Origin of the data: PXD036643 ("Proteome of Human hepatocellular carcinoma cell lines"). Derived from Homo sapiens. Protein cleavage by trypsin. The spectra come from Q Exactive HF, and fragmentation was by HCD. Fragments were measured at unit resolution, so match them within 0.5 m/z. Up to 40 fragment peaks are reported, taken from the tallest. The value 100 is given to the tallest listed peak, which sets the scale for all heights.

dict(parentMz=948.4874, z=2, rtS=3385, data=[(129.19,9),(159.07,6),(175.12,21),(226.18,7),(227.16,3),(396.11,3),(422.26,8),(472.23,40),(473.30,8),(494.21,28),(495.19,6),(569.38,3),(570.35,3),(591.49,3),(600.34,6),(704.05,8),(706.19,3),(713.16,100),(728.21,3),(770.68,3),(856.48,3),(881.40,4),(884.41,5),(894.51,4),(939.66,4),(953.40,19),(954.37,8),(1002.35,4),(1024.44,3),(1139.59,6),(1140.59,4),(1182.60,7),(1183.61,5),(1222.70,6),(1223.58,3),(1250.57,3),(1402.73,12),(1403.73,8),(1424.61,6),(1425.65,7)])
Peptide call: LGWDPKPGEGHLDALLR, carrying a sodium ion in place of a proton (+21.982 Da) at an undetermined site
Estimated confidence: 40%
Close rivals: none
Observed mass: 1894.960 Da
What each peak is: 175.12: y1, 894.51: y8, 600.34: y11++, 713.16: y13++, 1002.35: b9, 1424.61: b13, 570.35: y5-NH3, 1182.60: y11-NH3, 472.23: b4 or y4, 939.66: p-H2O++, 159.07: W immonium, 1183.61: y11-NH3 13C